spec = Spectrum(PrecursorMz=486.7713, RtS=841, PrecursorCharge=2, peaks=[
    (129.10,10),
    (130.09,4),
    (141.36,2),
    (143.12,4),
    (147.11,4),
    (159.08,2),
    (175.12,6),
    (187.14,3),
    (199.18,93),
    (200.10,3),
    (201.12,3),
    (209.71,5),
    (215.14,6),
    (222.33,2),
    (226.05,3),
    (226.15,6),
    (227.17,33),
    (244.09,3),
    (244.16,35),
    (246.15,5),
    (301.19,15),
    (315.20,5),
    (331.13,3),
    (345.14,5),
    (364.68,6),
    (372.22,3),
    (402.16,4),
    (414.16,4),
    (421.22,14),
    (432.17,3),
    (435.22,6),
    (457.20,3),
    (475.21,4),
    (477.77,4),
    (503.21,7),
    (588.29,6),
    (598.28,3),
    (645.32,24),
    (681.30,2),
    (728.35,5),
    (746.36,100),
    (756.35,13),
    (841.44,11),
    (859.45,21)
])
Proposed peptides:
1. ILTGTD(cam)APK (prob. 70%)
Fragment annotation: {"129.10": "y1-H2O+", "130.09": "y1-NH3+", "147.11": "y1+", "159.08": "TG internal", "187.14": "LT-CO internal", "199.18": "a2+", "215.14": "LT internal", "226.15": "y2-H2O+", "227.17": "b2+", "244.09": "D(cam)A internal", "244.16": "y2+", "315.20": "y3+", "331.13": "GTD(cam) internal", "345.14": "TD(cam)A internal", "364.68": "y7-H2O++", "402.16": "GTD(cam)A internal", "421.22": "y8-H2O++", "432.17": "TGTD(cam) internal", "477.77": "p-H2O++", "588.29": "y5+", "645.32": "y6+", "728.35": "y7-H2O+", "746.36": "y7+", "841.44": "y8-H2O+", "859.45": "y8+"}

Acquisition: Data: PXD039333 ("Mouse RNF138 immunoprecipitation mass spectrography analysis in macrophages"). Recorded for this sample: organism: Mus musculus; strain: RAW264.7; material: macrophage cells; extract: co-immunoprecipitate, in-gel tryptic digest. Protease for the digest: trypsin. MS2 spectra: HCD, acquired on Q Exactive HF.